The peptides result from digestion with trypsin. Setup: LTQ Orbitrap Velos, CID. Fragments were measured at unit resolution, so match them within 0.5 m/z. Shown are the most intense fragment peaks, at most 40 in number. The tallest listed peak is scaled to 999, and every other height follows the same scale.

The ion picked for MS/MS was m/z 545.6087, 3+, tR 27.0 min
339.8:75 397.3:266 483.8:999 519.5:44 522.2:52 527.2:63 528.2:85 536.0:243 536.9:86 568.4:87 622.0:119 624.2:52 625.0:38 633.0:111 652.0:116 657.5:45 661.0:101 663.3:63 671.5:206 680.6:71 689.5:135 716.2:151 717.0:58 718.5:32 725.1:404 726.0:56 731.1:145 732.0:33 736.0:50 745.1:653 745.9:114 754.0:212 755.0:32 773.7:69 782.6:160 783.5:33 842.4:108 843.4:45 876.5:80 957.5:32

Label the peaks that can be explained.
{"y5^2": 339.8, "y6^2 +D": 397.3, "y9^2 +RGE": 568.4, "y10^2 +E": 633.0, "y11^2 +I": 689.5, "y12^2 +A": 725.1, "y12^3": 483.8, "y13^2 +D": 782.6, "b8": 842.4, "b9 +D": 957.5, "b11^2 +RE": 622.0, "b12^2 +V": 671.5, "b13^2 +F": 745.1, "b8 iso1": 843.4}

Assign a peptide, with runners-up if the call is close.
ADAIERGEDREVFK
Reliability: 99%

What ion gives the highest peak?
The annotation at m/z 483.8 is y12^3, which stands for the last 12 residues (AIERGEDREVFK), charge 3+.

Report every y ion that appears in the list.
y5, y6, y9, y10, y11, y12 and y13.